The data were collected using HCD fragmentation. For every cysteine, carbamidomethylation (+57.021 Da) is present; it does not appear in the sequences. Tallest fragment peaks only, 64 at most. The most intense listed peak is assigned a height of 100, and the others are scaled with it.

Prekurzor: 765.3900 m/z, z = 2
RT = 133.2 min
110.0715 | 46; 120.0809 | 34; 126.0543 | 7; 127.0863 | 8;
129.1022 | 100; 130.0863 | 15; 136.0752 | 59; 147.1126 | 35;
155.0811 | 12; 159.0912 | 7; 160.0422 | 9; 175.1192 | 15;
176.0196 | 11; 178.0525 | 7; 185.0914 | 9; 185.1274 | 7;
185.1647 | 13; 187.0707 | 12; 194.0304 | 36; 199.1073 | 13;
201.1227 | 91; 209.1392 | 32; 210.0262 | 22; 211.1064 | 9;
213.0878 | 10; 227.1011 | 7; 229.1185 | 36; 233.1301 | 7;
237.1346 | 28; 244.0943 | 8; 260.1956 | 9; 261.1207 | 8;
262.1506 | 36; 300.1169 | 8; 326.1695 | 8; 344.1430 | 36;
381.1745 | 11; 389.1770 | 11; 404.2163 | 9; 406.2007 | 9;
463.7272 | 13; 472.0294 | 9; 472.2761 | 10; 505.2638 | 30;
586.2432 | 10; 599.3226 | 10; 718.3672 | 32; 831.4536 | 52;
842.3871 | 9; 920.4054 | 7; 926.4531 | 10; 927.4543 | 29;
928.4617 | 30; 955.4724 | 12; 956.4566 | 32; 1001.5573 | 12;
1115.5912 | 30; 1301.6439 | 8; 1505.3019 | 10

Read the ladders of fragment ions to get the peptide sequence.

For the precursor at m/z 765.3900 in charge state 2+, the neutral mass is 1528.765 Da.

y series | from C-terminus | start H2O + H+ (19.018):
y1 147.1126: +128.0948 = K
y? 404.2163: +257.1037 = a gap that fits A + W, or E + Q (order open)
y? 505.2638: +101.0475 = T
y? 718.3672: +213.1034 = a gap that fits G + R, or N + V (order open)
y? 831.4536: +113.0864 = L/I
y? 1001.5573: +170.1037 = a gap that fits A + V, or G + L/I (order open)
y? 1115.5912: +114.0339 = N
y? 1301.6439: +186.0527 = a gap that fits A + D, or E + G (order open)
Interval from the last y ion to the full peptide (MH+): 228.13 = a gap that fits D + L/I, or E + V (order open)

b ions: N-terminus first, starting mass one proton (1.007):
b2 229.1185: +228.1112 = a gap that fits D + L/I, or E + V, or M + P (order open)
b3 344.1430: +115.0245 = D
b? 586.2432: +242.1002 = a gap that fits N + Q (order open)
b? 926.4531: +340.2099 = a gap (residues unknown)

Between the cleavages of b 344.1430 and y 1115.5912, by the precursor mass: 71.05 = A
Between the cleavages of b 586.2432 and y 1001.5573, by the precursor mass: 57.02 = G
Between the cleavages of b 586.2432 and y 831.4536, by the precursor mass: 113.08 = L/I
Between the cleavages of b 926.4531 and y 718.3672, by the precursor mass: 114.04 = N
Between the cleavages of b 926.4531 and y 505.2638, by the precursor mass: 99.06 = V

These steps get as far as <gap 228.1112>DANGLLNVT<gap 257.1037>K, leaving the gaps open. Any L could be I.

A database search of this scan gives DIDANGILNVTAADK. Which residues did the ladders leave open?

228.1112 Da is DI, whose residues add up to 228.111.
257.1037 Da is AAD, whose residues add up to 257.101.
The peptide's calculated mass is 1528.773 Da.

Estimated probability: 0.90
Assigned peaks:
129.1022 → y1-18
130.0863 → y1-17
147.1126 → y1
201.1227 → a2
211.1064 → b2-18
229.1185 → b2
344.1430 → b3
404.2163 → y4
505.2638 → y5
586.2432 → b6
718.3672 → y7
831.4536 → y8
926.4531 → b9
1001.5573 → y10
1115.5912 → y11
1301.6439 → y13